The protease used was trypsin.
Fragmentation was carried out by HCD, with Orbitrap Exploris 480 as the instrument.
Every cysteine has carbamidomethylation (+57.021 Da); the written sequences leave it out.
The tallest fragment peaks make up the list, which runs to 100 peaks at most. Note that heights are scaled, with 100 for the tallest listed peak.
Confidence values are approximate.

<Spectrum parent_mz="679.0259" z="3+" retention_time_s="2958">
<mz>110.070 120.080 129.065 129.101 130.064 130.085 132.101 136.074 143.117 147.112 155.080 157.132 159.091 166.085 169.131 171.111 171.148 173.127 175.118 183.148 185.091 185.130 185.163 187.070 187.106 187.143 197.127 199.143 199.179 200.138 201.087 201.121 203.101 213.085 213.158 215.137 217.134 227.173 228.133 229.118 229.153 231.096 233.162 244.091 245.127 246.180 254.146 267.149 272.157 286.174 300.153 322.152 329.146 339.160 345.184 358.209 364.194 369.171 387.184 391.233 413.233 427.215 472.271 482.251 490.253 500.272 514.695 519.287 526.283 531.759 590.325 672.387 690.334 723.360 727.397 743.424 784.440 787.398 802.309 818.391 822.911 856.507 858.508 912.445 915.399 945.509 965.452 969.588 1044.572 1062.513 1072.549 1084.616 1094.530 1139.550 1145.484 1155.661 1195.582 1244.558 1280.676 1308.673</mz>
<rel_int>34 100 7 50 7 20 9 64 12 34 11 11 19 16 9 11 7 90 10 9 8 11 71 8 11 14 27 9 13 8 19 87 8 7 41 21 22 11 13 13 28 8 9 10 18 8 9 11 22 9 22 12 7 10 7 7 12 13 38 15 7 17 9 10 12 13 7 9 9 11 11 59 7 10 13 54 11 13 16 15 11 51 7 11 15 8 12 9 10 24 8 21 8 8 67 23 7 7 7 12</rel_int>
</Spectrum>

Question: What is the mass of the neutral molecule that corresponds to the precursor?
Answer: 2034.056 Da, where the mass equals 3 times (m/z − 1.00728).

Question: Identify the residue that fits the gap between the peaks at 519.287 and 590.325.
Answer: gap=71.038; residue=alanine (A); residue mass=71.037

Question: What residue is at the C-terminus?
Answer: Lysine, i.e. K.

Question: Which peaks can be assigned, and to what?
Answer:
ion	m/z
y1 +K	147.112
y3 +PF	391.233
y5 +GA	519.287
y6 +A	590.325
y7 +H	727.397
y7++	364.194
y14++	784.440
b3 +[Gln->pyro-Glu]-QIN	339.160
b8++	490.253
b9 +D	1094.530
b10 +T	1195.582
b11 +I	1308.673
b12++ +H	723.360
b14++ +AG	787.398
b15++ +A	822.911
y1-H2O	129.101
y1-NH3	130.085
a2	197.127
a11	1280.676
imm. H	110.070
imm. F	120.080

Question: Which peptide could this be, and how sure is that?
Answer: [Gln->pyro-Glu]-QINEEIIRDTIHAGAPFK (confidence 0.99)